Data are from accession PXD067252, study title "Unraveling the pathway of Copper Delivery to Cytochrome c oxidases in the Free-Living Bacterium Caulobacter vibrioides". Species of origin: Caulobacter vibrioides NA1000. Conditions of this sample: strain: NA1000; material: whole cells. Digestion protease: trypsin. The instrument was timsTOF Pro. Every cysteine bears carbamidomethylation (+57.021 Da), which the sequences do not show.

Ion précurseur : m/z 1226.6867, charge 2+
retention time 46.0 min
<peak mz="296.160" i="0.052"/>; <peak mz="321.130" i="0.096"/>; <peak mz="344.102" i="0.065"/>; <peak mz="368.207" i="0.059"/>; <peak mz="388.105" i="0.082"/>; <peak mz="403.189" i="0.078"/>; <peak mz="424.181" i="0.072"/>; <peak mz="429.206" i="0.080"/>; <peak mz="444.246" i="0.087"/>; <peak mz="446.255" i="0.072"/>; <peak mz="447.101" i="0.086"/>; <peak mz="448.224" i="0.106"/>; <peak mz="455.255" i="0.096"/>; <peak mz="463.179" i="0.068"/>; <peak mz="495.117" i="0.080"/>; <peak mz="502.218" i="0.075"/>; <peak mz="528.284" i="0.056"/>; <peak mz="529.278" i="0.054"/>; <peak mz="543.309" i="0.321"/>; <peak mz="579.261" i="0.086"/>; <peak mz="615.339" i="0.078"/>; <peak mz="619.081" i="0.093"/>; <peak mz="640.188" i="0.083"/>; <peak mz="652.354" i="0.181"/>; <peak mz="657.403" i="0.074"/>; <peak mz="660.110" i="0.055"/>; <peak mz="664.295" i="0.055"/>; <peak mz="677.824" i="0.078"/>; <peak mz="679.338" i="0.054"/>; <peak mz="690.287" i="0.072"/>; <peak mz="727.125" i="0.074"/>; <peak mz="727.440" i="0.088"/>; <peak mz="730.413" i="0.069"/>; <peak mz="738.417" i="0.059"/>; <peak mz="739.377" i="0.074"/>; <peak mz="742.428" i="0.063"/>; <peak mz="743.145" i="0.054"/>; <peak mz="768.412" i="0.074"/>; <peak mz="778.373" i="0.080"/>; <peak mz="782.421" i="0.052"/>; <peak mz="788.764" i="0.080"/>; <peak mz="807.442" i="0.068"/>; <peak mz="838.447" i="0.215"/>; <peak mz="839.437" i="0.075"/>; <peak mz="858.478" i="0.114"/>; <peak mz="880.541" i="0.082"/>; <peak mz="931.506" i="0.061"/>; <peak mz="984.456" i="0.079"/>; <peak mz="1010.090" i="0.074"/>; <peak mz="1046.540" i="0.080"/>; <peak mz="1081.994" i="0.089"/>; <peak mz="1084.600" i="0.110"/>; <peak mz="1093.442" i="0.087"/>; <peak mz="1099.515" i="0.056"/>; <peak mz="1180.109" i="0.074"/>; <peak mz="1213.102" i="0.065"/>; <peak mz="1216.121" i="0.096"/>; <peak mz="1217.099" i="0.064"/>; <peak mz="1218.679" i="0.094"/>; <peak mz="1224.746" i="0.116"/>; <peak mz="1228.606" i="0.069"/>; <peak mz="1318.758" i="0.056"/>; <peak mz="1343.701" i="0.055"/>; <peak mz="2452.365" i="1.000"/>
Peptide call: TALQNAASVAGLLITTEAAIVEAPK
Certainty: 60%
Precursor neutral mass: 2451.359 Da
Assigned peaks: 2452.365 = precursor, 543.309 = y5, 838.447 = b9-H2O, 652.354 = b7-H2O, 727.440 = y7, 444.246 = y4, 839.437 = b9-NH3, 739.377 = b8-H2O, 528.284 = b5